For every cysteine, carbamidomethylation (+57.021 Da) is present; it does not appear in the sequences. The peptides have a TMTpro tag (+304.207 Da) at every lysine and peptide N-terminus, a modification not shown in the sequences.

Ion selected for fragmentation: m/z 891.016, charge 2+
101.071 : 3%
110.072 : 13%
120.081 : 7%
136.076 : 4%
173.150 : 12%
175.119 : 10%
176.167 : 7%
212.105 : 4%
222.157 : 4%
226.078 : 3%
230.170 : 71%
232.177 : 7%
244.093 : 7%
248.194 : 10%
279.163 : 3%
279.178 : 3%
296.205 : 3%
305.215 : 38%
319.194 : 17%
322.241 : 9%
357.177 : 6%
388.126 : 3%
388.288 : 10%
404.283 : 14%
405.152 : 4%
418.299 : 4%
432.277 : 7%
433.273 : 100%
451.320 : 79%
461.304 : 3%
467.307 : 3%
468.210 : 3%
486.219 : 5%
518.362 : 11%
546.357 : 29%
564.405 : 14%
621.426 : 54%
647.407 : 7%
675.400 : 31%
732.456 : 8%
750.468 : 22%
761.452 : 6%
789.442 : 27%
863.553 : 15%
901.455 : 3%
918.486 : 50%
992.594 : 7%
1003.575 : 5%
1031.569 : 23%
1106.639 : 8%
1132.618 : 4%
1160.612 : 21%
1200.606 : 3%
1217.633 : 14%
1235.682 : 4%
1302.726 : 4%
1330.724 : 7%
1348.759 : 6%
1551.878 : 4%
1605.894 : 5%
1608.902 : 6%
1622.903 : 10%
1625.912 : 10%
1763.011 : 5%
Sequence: QLENELEGLK - very strong, 99%
Modified residues: only the fixed ones
Molecular formula: C66[13C]14H135N15[15N]4O25
Protein: Serine/threonine-protein kinase MRCK alpha (CDC42BPA, Q5VT25)
Location: 658-667
Organism: Homo sapiens
Residues whose order the peaks leave open: none
Ions assigned:
101.071 : 3% [imm Q]
110.072 : 13% [unknown]
120.081 : 7% [unknown]
136.076 : 4% [unknown]
173.150 : 12% [unknown]
175.119 : 10% [unknown]
176.167 : 7% [unknown]
212.105 : 4% [unknown]
222.157 : 4% [unknown]
226.078 : 3% [unknown]
230.170 : 71% [unknown]
232.177 : 7% [unknown]
244.093 : 7% [int(EN)]
248.194 : 10% [unknown]
279.163 : 3% [unknown]
279.178 : 3% [unknown]
296.205 : 3% [unknown]
305.215 : 38% [whole tag]
319.194 : 17% [unknown]
322.241 : 9% [unknown]
357.177 : 6% [int(LEN)]
388.126 : 3% [unknown]
388.288 : 10% [unknown]
404.283 : 14% [unknown]
405.152 : 4% [unknown]
418.299 : 4% [unknown]
432.277 : 7% [y5++]
433.273 : 100% [b1]
451.320 : 79% [y1]
461.304 : 3% [unknown]
467.307 : 3% [unknown]
468.210 : 3% [unknown]
486.219 : 5% [int(LENE)]
518.362 : 11% [a2]
546.357 : 29% [b2]
564.405 : 14% [y2]
621.426 : 54% [y3]
647.407 : 7% [a3]
675.400 : 31% [b3]
732.456 : 8% [y4-H2O]
750.468 : 22% [y4]
761.452 : 6% [a4]
789.442 : 27% [b4]
863.553 : 15% [y5]
901.455 : 3% [b5-NH3]
918.486 : 50% [b5]
992.594 : 7% [y6]
1003.575 : 5% [a6]
1031.569 : 23% [b6]
1106.639 : 8% [y7]
1132.618 : 4% [a7]
1160.612 : 21% [b7]
1200.606 : 3% [b8-NH3]
1217.633 : 14% [b8]
1235.682 : 4% [y8]
1302.726 : 4% [a9]
1330.724 : 7% [b9]
1348.759 : 6% [y9]
1551.878 : 4% [unknown]
1605.894 : 5% [unknown]
1608.902 : 6% [unknown]
1622.903 : 10% [unknown]
1625.912 : 10% [unknown]
1763.011 : 5% [unknown]

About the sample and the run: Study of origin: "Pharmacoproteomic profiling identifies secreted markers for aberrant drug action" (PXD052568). The sample derives from Homo sapiens. Experimental condition: strain: HepaRG. Digestion of the proteins employed trypsin.